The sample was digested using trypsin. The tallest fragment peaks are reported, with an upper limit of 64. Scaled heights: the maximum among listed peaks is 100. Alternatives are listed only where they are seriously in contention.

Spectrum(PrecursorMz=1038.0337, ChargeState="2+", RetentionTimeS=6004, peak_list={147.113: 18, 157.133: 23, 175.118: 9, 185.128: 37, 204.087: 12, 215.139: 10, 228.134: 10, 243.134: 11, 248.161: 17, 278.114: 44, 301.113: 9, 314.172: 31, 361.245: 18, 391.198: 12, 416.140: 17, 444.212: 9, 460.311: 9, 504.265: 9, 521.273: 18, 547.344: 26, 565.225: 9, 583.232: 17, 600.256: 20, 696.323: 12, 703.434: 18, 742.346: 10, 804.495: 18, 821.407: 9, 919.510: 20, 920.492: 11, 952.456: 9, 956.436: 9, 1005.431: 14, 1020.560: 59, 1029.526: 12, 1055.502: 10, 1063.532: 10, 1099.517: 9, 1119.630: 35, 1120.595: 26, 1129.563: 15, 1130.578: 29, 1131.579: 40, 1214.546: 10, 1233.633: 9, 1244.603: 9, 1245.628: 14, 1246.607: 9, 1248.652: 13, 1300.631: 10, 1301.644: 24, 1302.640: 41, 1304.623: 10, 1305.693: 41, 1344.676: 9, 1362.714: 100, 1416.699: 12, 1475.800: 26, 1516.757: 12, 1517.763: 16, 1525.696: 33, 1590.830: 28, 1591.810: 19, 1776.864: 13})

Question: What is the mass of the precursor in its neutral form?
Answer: 2074.053 Da, the result of (m/z minus 1.00728) times 2.

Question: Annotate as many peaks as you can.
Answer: [(147.113, "y1+"), (248.161, "y2+"), (361.245, "y3+"), (460.311, "y4+"), (547.344, "y5+"), (703.434, "y7+"), (804.495, "y8+"), (919.510, "y9+"), (1020.560, "y10+"), (1119.630, "y11+"), (1248.652, "y12+"), (1305.693, "y13+"), (1362.714, "y14+"), (1475.800, "y15+"), (1590.830, "y16+"), (1776.864, "y18+"), (185.128, "b2+"), (600.256, "b6+"), (956.436, "b10+"), (1055.502, "b11+"), (583.232, "b6-NH3+"), (696.323, "b7-NH3+"), (157.133, "a2+"), (1029.526, "parent-NH3++"), (215.139, "int LT"), (228.134, "int LN"), (301.113, "int NGE"), (416.140, "int NGED")]

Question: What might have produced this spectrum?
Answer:
- ALNGEDLGGEVTDTGVSVLTK (firm)

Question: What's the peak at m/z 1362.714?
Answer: Ion y14+ is the peak at m/z 1362.714: the last 14 residues (GGEVTDTGVSVLTK), charge 1+.

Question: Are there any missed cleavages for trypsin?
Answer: No missed cleavages.